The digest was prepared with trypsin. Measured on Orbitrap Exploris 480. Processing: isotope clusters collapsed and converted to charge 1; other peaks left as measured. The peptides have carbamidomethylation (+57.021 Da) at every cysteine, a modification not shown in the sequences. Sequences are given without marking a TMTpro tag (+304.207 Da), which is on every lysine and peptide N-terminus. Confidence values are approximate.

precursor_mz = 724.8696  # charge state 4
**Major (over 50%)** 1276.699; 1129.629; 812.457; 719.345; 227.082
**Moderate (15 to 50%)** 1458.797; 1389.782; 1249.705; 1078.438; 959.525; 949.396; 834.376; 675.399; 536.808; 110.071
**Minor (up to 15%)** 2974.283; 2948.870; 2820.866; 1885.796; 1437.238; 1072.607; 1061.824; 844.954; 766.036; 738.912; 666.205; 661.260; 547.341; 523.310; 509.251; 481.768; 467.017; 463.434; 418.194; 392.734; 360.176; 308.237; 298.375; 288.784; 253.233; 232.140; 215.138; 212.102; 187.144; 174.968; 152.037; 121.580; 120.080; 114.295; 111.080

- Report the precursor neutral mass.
  Evaluating 4 × (m/z − 1.00728) gives 2895.449 Da.

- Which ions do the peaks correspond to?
  232.140: y2+ +GR, 834.376: y7+, 949.396: y8+ +D, 1078.438: y9+ +E, 547.341: b2+ +EL, 675.399: b4+ +AG, 812.457: b5+ +H, 959.525: b6+ +F, 1072.607: b7+ +L, 536.808: b7++, 1129.629: b8+ +G, 1276.699: b9+ +F, 1389.782: b10+ +L, 738.912: b11++ +S, 1458.797: b11-H2O+, 844.954: b13-NH3++, 187.144: internal TL-CO, 212.102: internal NP, 215.138: internal TL, 110.071: Imm-H, 120.080: Imm-F

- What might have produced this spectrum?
  - ELAGHFLGFLSQTLEDNPDFEGR [firm]

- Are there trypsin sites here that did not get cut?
  Zero missed sites.

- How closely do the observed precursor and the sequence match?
  Since the calculated m/z is 724.8664, the error works out to +4.5 ppm.